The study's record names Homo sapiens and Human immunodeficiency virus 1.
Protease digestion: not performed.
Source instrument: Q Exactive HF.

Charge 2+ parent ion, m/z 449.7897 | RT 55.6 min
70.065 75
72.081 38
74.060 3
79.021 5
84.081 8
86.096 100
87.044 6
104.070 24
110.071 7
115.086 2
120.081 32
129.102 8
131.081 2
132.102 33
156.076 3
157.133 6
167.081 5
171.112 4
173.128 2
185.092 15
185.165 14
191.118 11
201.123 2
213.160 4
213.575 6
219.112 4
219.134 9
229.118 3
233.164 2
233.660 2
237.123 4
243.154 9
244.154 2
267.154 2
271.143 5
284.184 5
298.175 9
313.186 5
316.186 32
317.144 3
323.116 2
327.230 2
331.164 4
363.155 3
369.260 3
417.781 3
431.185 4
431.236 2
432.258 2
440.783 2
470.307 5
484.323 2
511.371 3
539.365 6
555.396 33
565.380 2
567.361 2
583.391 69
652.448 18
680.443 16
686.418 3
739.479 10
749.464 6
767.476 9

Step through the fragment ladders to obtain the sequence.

For the precursor at m/z 449.7897 in charge state 2+, the neutral mass is 897.565 Da.

y ions, from the C-terminus, starting at water plus a proton (19.018):
y1 132.102: +113.084 = L/I
y2 219.134: +87.032 = S
y3 316.186: +97.052 = P
y ion 686.418: +370.232 = a stretch of undetermined residues
Step from the last y ion to MH+: 212.15 = maybe L/I + V; order not shown

b ladder as read from the N-terminus, with a proton (1.007) as the base:
b2 213.160: +212.153 = maybe L/I + V; order not shown
b3 369.260: +156.100 = R
b4 470.307: +101.047 = T
b5 583.391: +113.084 = L/I
b6 680.443: +97.052 = P
b7 767.476: +87.033 = S
Gap from the last b ion to MH+ - H2O: 113.09 = L/I

These steps get as far as <gap 212.153>RTLPSL, leaving the gaps open. Leu and Ile weigh the same, so both are written L.

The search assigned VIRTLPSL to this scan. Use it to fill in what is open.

VI accounts for the 212.153 gap (calc. 212.152).
Calculated mass 897.565 Da; observed 897.565 Da.

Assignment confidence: very high
Peak annotations: immonium L/I (86.10) | immonium P (70.07) | b5+ (583.39) | immonium V (72.08) | y1+ (132.10) | a5+ (555.40) | y3+ (316.19) | a6+ (652.45) | b6+ (680.44) | internal PS (185.09) | a2+ (185.17) | a7+ (739.48) | y2+ (219.13) | y3-H2O+ (298.18) | b7+ (767.48) | b7-H2O+ (749.46) | b4+ (470.31) | internal PS-H2O (167.08) | b2+ (213.16) | y6+ (686.42) | b3+ (369.26) | immonium T (74.06) | b5-H2O+ (565.38) | prec-H2O++ (440.78) | internal IRTL (484.32) | y2-H2O+ (201.12)